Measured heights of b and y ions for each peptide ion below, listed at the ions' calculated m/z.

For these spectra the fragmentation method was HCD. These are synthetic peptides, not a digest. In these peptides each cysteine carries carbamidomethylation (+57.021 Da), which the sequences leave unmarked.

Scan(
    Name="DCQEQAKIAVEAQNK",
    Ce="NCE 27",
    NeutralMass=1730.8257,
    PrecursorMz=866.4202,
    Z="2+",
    peak_mz=np.array([1343.63, 1328.72, 1272.59, 1199.67, 1143.55, 1071.62, 1044.48, 1000.58, 973.44, 872.48, 860.36, 808.91, 793.37, 759.40, 732.26, 728.89, 688.36, 661.22, 589.29, 533.17, 460.25, 404.12, 389.21, 276.06, 261.16]),
    i=np.array([11, 19, 22, 29, 40, 39, 22, 32, 51, 47, 11, 100, 10, 76, 44, 35, 34, 22, 64, 38, 66, 8, 8, 20, 43]),
    assignment=["b12", "y12", "b11", "y11", "b10", "y10", "b9", "y9", "b8", "y8", "b7", "y14(2+)", "b14(2+)", "y7", "b6", "y13(2+)", "y6", "b5", "y5", "b4", "y4", "b3", "y3", "b2", "y2"]
)

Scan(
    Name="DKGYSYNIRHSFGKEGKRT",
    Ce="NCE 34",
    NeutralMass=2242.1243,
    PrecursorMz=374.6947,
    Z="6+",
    peak_mz=np.array([1009.54, 922.51, 775.44, 765.42, 718.42, 708.40, 651.85, 648.33, 593.98, 590.33, 573.80, 564.97, 549.27, 510.61, 505.27, 472.60, 464.21, 461.76, 461.28, 434.91, 404.26, 388.22, 382.87, 359.71, 337.19, 308.18, 301.15, 295.67, 276.17, 244.13, 231.15, 202.63, 120.07]),
    i=np.array([2, 5, 26, 5, 8, 4, 8, 2, 5, 72, 7, 22, 3, 100, 45, 35, 7, 25, 88, 14, 9, 48, 4, 19, 3, 3, 30, 13, 21, 17, 44, 2, 5]),
    assignment=["y9", "y8", "y7", "y13(2+)", "y6", "y12(2+)", "y11(2+)", "y16(3+)", "y15(3+)", "y5", "y10(2+)", "y14(3+)", "b9(2+)", "y13(3+)", "y9(2+)", "y12(3+)", "b4", "y8(2+)", "y4", "y11(3+)", "y3", "y7(2+)", "y10(3+)", "y6(2+)", "y9(3+)", "y8(3+)", "b3", "y5(2+)", "y2", "b2", "y4(2+)", "y3(2+)", "y1"]
)

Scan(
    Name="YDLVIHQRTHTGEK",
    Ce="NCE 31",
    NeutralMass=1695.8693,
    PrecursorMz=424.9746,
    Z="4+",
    peak_mz=np.array([956.49, 672.33, 653.35, 604.33, 603.82, 571.28, 547.28, 511.94, 478.75, 473.60, 435.91, 434.22, 414.72, 402.88, 392.18, 365.19, 333.18, 279.10, 147.11]),
    i=np.array([7, 6, 81, 73, 100, 6, 90, 24, 21, 22, 22, 13, 4, 19, 4, 18, 9, 14, 23]),
    assignment=["y8", "y6", "y11(2+)", "b5", "y10(2+)", "y5", "y9(2+)", "y13(3+)", "y8(2+)", "y12(3+)", "y11(3+)", "y4", "y7(2+)", "y10(3+)", "b3", "y9(3+)", "y3", "b2", "y1"]
)

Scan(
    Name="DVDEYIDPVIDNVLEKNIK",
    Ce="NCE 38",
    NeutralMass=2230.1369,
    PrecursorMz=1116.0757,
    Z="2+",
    peak_mz=np.array([1609.92, 1496.83, 1381.80, 1284.75, 1185.68, 1072.60, 1046.47, 957.57, 843.53, 748.92, 744.46, 735.32, 691.41, 642.88, 631.38, 622.24, 593.35, 502.33, 459.17, 374.24, 330.13, 260.20, 215.10, 147.11]),
    i=np.array([1, 7, 25, 3, 11, 15, 1, 15, 6, 2, 25, 2, 6, 1, 24, 20, 5, 32, 82, 22, 100, 5, 66, 8]),
    assignment=["y14", "y13", "y12", "y11", "y10", "y9", "b9", "y8", "y7", "y13(2+)", "y6", "b6", "y12(2+)", "y11(2+)", "y5", "b5", "y10(2+)", "y4", "b4", "y3", "b3", "y2", "b2", "y1"]
)

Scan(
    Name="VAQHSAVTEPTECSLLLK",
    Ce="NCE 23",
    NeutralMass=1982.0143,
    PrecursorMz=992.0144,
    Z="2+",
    peak_mz=np.array([1547.80, 1389.73, 1290.66, 1060.57, 923.46, 906.96, 862.42, 842.93, 794.42, 693.37, 594.30, 523.26, 436.23]),
    i=np.array([16, 41, 74, 100, 83, 17, 13, 47, 19, 95, 37, 21, 38]),
    assignment=["y14", "y12", "y11", "y9", "b9", "y16(2+)", "b16(2+)", "y15(2+)", "b8", "b7", "b6", "b5", "b4"]
)

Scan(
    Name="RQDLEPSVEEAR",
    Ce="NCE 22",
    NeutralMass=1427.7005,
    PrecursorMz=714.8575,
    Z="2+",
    peak_mz=np.array([1272.61, 1254.60, 1183.56, 1144.55, 1054.52, 1029.52, 916.44, 787.39, 642.32, 513.28, 400.19, 375.20, 285.17, 246.16, 175.12]),
    i=np.array([13, 11, 74, 6, 23, 59, 6, 54, 61, 5, 86, 27, 9, 100, 18]),
    assignment=["y11", "b11", "b10", "y10", "b9", "y9", "y8", "y7", "b5", "b4", "b3", "y3", "b2", "y2", "y1"]
)

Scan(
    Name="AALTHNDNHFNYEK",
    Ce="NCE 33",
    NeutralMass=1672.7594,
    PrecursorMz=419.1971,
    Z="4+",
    peak_mz=np.array([1180.50, 1066.46, 951.43, 837.39, 837.38, 766.35, 723.34, 709.81, 700.33, 659.28, 590.75, 561.26, 553.26, 534.91, 533.73, 511.24, 487.73, 476.22, 473.54, 439.86, 439.22, 394.17, 276.16, 256.17, 147.11, 143.08]),
    i=np.array([22, 10, 9, 14, 14, 17, 2, 40, 72, 61, 43, 2, 59, 4, 10, 10, 3, 35, 39, 55, 44, 11, 39, 2, 100, 58]),
    assignment=["y9", "y8", "y7", "y6", "b8", "y12(2+)", "b7", "y11(2+)", "y5", "y10(2+)", "y9(2+)", "b10(2+)", "y4", "y13(3+)", "y8(2+)", "y12(3+)", "b9(2+)", "y7(2+)", "y11(3+)", "y10(3+)", "y3", "y9(3+)", "y2", "b3", "y1", "b2"]
)

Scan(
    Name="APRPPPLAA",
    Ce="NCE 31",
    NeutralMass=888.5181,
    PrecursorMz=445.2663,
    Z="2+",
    peak_mz=np.array([818.49, 800.48, 729.44, 565.33, 519.30, 422.25, 400.74, 365.22, 325.20, 308.68, 260.16, 211.63, 161.09]),
    i=np.array([3, 12, 100, 4, 4, 20, 4, 8, 18, 42, 60, 13, 48]),
    assignment=["y8", "b8", "b7", "y6", "b5", "b4", "b8(2+)", "b7(2+)", "b3", "b6(2+)", "b5(2+)", "b4(2+)", "y2"]
)

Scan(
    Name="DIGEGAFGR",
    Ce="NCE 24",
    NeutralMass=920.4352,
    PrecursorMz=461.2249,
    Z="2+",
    peak_mz=np.array([693.33, 690.31, 636.31, 543.24, 507.27, 472.20, 450.25, 415.18, 403.71, 379.21, 347.17, 286.14, 232.14, 229.12, 175.12]),
    i=np.array([100, 1, 8, 1, 31, 1, 3, 3, 1, 6, 1, 7, 2, 23, 1]),
    assignment=["y7", "b7", "y6", "b6", "y5", "b5", "y4", "b4", "y8(2+)", "y3", "y7(2+)", "b3", "y2", "b2", "y1"]
)

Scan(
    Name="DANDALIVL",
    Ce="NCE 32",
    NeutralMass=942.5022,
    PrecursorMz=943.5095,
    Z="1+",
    peak_mz=np.array([812.41, 713.35, 600.26, 487.18, 416.14, 301.11, 231.17, 187.07]),
    i=np.array([2, 18, 87, 100, 46, 49, 6, 12]),
    assignment=["b8", "b7", "b6", "b5", "b4", "b3", "y2", "b2"]
)

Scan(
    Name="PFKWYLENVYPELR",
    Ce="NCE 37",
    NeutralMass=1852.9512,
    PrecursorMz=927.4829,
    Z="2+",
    peak_mz=np.array([1609.84, 1481.74, 1295.66, 1132.60, 1019.52, 964.49, 890.47, 835.45, 805.42, 776.43, 722.37, 719.36, 677.36, 559.30, 514.30, 417.25, 373.22, 288.20, 245.13, 175.12]),
    i=np.array([6, 62, 100, 82, 66, 2, 59, 4, 9, 18, 9, 1, 43, 44, 54, 5, 36, 64, 45, 36]),
    assignment=["y12", "y11", "y10", "y9", "y8", "b7", "y7", "b6", "y12(2+)", "y6", "b5", "b11(2+)", "y5", "b4", "y4", "y3", "b3", "y2", "b2", "y1"]
)

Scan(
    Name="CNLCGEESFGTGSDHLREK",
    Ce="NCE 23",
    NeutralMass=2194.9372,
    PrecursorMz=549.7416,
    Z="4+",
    peak_mz=np.array([950.33, 863.30, 734.26, 731.85, 667.33, 623.81, 605.22, 548.20, 521.77, 471.24, 445.22, 416.21, 388.16, 275.08]),
    i=np.array([14, 19, 27, 50, 100, 78, 11, 31, 16, 15, 14, 15, 16, 3]),
    assignment=["b8", "b7", "b6", "y13(2+)", "y12(2+)", "y11(2+)", "b5", "b4", "y9(2+)", "y8(2+)", "y12(3+)", "y11(3+)", "b3", "b2"]
)

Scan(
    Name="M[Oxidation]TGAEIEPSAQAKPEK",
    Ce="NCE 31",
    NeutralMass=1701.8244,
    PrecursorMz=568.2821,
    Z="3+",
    peak_mz=np.array([1326.69, 1197.65, 1084.56, 955.52, 858.47, 778.40, 771.44, 748.32, 727.88, 700.40, 699.37, 663.85, 619.28, 599.33, 572.34, 542.79, 506.19, 501.30, 478.26, 429.74, 386.22, 377.15, 373.21, 350.70, 306.11, 276.16, 249.09, 147.11]),
    i=np.array([1, 3, 13, 77, 17, 6, 18, 10, 20, 18, 7, 12, 11, 13, 17, 11, 22, 10, 100, 3, 6, 9, 33, 2, 5, 3, 32, 9]),
    assignment=["y12", "y11", "y10", "y9", "y8", "y15(2+)", "y7", "b7", "y14(2+)", "y6", "y13(2+)", "y12(2+)", "b6", "y11(2+)", "y5", "y10(2+)", "b5", "y4", "y9(2+)", "y8(2+)", "y7(2+)", "b4", "y3", "y6(2+)", "b3", "y2", "b2", "y1"]
)

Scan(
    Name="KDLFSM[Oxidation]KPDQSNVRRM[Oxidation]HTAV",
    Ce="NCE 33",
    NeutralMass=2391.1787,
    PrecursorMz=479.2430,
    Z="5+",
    peak_mz=np.array([827.93, 763.88, 738.35, 715.35, 679.33, 657.84, 630.31, 601.30, 593.81, 591.31, 552.29, 550.29, 539.77, 509.59, 504.28, 493.27, 482.25, 477.24, 438.89, 431.88, 427.23, 357.21, 290.17, 244.13, 244.13, 214.12, 189.12, 118.09]),
    i=np.array([6, 35, 5, 18, 9, 16, 17, 8, 17, 9, 16, 10, 8, 25, 17, 4, 4, 2, 1, 1, 2, 52, 1, 26, 26, 1, 25, 100]),
    assignment=["y14(2+)", "y13(2+)", "b6", "y12(2+)", "y17(3+)", "y11(2+)", "y16(3+)", "y15(3+)", "y10(2+)", "b5", "y14(3+)", "y9(2+)", "b9(2+)", "y13(3+)", "b4", "y8(2+)", "b8(2+)", "y12(3+)", "y11(3+)", "b11(3+)", "y4", "b3", "y3", "b2", "y6(3+)", "y4(2+)", "y2", "y1"]
)